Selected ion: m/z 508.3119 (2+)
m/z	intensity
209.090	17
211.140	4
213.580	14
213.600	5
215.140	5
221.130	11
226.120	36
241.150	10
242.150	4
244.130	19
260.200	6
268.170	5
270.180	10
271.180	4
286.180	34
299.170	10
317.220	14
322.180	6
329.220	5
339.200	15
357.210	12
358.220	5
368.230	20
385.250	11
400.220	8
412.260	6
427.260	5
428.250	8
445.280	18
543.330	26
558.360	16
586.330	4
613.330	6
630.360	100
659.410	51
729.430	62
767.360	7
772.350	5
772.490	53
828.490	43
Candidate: DKLTIQGLK (almost certain)
Mods: none
Formula: C45H82N12O14
Monoisotopic mass: 1014.6073 Da
Mass error: +1.9 ppm
Cleavages seen: 6 of 8
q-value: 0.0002
Assignments: 772.49 -> y7; 659.41 -> y6; 226.12 -> b2-H2O; 286.18 -> b5++; 244.13 -> b2; 445.28 -> y4; 558.36 -> y5; 339.20 -> b3-H2O; 317.22 -> y3; 357.21 -> b3; 299.17 -> int(IQG); 428.25 -> y4-NH3; 400.22 -> int(TIQG); 412.26 -> int(IQGL); 260.20 -> y2; 329.22 -> a3; 215.14 -> int(LT); 242.15 -> int(IQ)

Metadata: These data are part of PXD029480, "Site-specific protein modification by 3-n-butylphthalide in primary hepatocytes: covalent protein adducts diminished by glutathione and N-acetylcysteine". organism=Rattus norvegicus. Proteolysis was carried out with trypsin. Instrument for these spectra: Q Exactive HF-X.